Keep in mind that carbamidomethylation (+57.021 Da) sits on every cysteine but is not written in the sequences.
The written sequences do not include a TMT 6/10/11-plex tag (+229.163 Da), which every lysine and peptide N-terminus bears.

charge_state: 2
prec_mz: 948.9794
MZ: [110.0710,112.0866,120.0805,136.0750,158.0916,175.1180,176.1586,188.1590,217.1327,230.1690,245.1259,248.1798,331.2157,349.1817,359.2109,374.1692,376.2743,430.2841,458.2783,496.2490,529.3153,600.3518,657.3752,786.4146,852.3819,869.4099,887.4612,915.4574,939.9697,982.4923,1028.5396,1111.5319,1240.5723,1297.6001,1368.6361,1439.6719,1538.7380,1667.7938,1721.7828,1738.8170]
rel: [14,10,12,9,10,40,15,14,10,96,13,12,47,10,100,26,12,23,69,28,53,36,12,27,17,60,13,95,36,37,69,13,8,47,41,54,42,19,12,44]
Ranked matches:
#1 EVAAGEEIPFEFSSR [99%]
PTMs: only the fixed ones | Formula: C82[13C]4H130N19[15N]O28 | Theoretical neutral mass: 1895.9468 Da | Explained intensity: 88% | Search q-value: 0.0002
Ion assignments:
175.1180: y_1
349.1817: y_3
496.2490: y_4
869.4099: y_7
982.4923: y_8
1111.5319: y_9
1240.5723: y_10
1297.6001: y_11
1368.6361: y_12
1439.6719: y_13
1538.7380: y_14
359.2109: b_1
458.2783: b_2
529.3153: b_3
600.3518: b_4
657.3752: b_5
786.4146: b_6
915.4574: b_7
1028.5396: b_8
158.0916: y_1-17
245.1259: y_2-17
852.3819: y_7-17
331.2157: a_1
430.2841: a_2
887.4612: a_7
939.9697: p-18(2+)
374.1692: int PFE
112.0866: immonium R-17
120.0805: immonium F
230.1690: cleaved tag

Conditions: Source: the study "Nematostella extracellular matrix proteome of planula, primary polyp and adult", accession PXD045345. The sample material stems from Nematostella vectensis. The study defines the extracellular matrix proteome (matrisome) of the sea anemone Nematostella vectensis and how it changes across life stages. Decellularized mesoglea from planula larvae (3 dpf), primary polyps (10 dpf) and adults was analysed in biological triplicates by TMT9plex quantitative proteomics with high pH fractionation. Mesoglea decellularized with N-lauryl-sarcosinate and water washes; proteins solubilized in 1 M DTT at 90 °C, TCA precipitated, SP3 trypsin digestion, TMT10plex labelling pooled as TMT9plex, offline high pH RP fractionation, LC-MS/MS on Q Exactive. The sample: material: decellularized mesoglea (extracellular matrix). Proteolytic enzyme: trypsin. Data acquired on Q Exactive.